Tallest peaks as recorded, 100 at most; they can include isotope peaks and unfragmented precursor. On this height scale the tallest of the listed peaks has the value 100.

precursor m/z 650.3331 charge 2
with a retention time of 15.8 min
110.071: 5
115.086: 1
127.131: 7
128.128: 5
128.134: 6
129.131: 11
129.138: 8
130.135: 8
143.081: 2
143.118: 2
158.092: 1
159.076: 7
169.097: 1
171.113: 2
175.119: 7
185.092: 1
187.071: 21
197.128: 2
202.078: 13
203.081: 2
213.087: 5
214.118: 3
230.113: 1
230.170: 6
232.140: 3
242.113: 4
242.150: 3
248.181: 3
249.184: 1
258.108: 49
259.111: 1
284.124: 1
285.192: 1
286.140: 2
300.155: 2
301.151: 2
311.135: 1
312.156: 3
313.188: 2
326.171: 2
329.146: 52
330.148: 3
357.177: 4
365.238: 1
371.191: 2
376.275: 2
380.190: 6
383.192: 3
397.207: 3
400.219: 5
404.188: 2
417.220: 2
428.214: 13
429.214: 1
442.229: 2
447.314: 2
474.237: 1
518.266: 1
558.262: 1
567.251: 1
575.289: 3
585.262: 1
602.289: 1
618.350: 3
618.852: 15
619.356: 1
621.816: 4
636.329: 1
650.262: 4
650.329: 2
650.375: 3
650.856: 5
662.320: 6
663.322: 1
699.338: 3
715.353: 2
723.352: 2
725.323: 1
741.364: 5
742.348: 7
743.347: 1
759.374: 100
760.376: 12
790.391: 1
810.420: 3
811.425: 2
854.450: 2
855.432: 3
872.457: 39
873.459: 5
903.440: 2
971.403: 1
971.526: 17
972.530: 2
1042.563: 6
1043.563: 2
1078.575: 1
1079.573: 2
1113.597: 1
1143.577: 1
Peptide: DAAAVLPSGTGGQR - near certain
Precursor mass error: -4.8 ppm; Explained intensity: 77%; Cleavages seen: 10 of 13; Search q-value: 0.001; Precursor neutral mass: 1298.652 Da; Residues whose order the peaks leave open: D1-A2, G11-Q13
Matched peaks: 115.086 = int(AA-28), 127.131 = tag reporter, 128.128 = tag reporter, 128.134 = tag reporter, 129.131 = tag reporter, 129.138 = tag reporter, 130.135 = tag reporter, 143.081 = int(AA), 143.118 = int(AV-28), 158.092 = y1-17, 159.076 = a2, 171.113 = int(AV), 175.119 = y1, 185.092 = int(PS), 187.071 = b2, 214.118 = int(AAA), 230.113 = a3, 242.113 = int(PSG), 242.150 = int(AAV), 258.108 = b3, 259.111 = b3 13C, 301.151 = a4, 311.135 = b4-18, 313.188 = int(AAAV), 329.146 = b4, 330.148 = b4 13C, 380.190 = y8^2, 400.219 = a5, 417.220 = y4, 428.214 = b5, 429.214 = b5 13C, 518.266 = y5, 558.262 = y6-17, 575.289 = y6, 662.320 = y7, 663.322 = y7 13C, 741.364 = y8-18, 742.348 = y8-17, 743.347 = y8-17 13C, 759.374 = y8, 760.376 = y8 13C, 854.450 = y9-18, 855.432 = y9-17, 872.457 = y9, 873.459 = y9 13C, 971.526 = y10, 972.530 = y10 13C, 1042.563 = y11, 1043.563 = y11 13C, 1113.597 = y12

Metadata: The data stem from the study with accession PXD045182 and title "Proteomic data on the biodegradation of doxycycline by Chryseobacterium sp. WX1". This sample is of Chryseobacterium sp. P567 origin. Conditions of this sample: strain: WX1; material: cells; time: 24 h; medium: doxycycline degradation medium. Proteins were cut into peptides with trypsin. Peptides were fragmented with HCD and the spectra were recorded on Orbitrap Exploris 480.